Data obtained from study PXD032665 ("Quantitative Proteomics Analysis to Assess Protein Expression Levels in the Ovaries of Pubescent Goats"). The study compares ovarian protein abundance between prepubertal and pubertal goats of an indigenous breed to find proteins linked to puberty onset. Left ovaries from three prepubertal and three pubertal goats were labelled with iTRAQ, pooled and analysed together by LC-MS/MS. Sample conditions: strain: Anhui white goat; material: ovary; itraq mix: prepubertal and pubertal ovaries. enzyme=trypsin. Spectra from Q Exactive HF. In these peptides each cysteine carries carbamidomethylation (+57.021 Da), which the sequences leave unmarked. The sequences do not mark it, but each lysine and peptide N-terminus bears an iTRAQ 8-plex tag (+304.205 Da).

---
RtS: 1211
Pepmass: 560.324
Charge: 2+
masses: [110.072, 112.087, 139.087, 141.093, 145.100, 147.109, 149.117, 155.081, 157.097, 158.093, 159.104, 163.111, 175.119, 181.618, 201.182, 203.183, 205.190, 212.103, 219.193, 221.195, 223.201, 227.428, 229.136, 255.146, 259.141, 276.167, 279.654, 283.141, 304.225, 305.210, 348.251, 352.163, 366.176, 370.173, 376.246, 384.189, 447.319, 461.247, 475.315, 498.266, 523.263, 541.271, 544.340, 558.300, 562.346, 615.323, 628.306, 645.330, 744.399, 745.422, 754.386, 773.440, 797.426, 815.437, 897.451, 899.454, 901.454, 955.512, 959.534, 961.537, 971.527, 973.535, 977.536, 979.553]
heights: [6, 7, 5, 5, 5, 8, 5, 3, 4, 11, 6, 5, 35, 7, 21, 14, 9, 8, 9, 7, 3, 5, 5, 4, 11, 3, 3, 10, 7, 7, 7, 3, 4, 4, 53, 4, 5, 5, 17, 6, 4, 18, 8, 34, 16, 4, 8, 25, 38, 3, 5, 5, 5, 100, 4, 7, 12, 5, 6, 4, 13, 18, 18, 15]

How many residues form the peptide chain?
9 amino acid residues.

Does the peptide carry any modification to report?
No reportable modification.

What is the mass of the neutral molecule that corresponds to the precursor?
Evaluating 2 × (m/z − 1.00728) gives 1118.633 Da.

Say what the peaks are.
175.119 = y1 +R; 276.167 = y2 +T; 461.247 = y5 +GGA; 558.300 = y6 +P; 279.654 = y6(2+); 645.330 = y7 +S; 744.399 = y8 +V; 376.246 = b1 +A; 475.315 = b2 +V; 562.346 = b3 +S; 773.440 = b6 +PGG; 158.093 = y1-17; 259.141 = y2-17; 541.271 = y6-17; 628.306 = y7-17; 544.340 = b3-18; 348.251 = a1; 447.319 = a2; 155.081 = internal PG; 212.103 = internal PGG; 283.141 = internal PGGA; 384.189 = internal PGGAT; 112.087 = Imm-R-17; 305.210 = tag ion

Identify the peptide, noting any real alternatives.
AVSPGGATR (very high)

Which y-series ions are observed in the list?
y1, y2, y5, y6, y7 and y8.